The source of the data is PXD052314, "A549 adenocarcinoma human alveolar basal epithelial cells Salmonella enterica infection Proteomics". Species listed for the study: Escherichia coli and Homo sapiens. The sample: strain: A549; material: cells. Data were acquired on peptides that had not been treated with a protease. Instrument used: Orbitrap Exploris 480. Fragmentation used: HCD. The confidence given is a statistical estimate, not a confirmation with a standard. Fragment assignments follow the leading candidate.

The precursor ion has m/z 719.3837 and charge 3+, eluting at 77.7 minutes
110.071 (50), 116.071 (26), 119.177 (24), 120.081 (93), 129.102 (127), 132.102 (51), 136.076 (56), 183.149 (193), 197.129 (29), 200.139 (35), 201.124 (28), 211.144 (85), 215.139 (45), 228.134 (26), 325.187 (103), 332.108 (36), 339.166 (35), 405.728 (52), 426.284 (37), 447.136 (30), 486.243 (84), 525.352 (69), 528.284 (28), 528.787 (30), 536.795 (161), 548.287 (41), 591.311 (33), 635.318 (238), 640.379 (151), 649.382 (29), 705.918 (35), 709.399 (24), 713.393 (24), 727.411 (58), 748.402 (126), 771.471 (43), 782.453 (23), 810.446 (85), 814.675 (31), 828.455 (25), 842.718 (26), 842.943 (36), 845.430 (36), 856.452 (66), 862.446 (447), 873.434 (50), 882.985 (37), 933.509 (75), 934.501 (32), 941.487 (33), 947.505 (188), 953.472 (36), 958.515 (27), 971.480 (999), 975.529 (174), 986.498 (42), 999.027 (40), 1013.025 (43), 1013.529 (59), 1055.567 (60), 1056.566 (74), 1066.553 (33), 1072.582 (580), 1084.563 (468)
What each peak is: y1 (132.102); internal LP-CO (183.149); internal LN-CO (200.139); internal IS (201.124); internal LP (211.144); internal LN (228.134); internal PLN (325.187); internal DSE (332.108); b4 (426.284); internal DSED (447.136); b9²⁺ (486.243); b5 (525.352); y9-NH3²⁺ (528.284); y9-NH3²⁺ iso1 (528.787); y9²⁺ (536.795); y4 (548.287); b11²⁺ (591.311); y5 (635.318); b6 (640.379); b7-H2O (709.399); b7 (727.411); y6 (748.402); a8 (828.455); b8 (856.452); y7 (862.446); b16²⁺ (882.985); b17²⁺ (947.505); b9-H2O (953.472); b9 (971.480); y8 (975.529); b18²⁺ (1013.025); b18²⁺ iso1 (1013.529); a10 (1056.566); b10-H2O (1066.553); y9 (1072.582); b10 (1084.563)
Assignment: IRGVVDSEDLPLNISREML
Estimated probability: 0.99
Next best: n/a
PTMs: none; Monoisotopic mass: 2155.1307 Da; Mass error: -0.7 ppm; Explained intensity: 79%; Bond coverage: 15 of 18; Measured neutral mass: 2155.129 Da; Order not fixed by the main ion series: I1-V4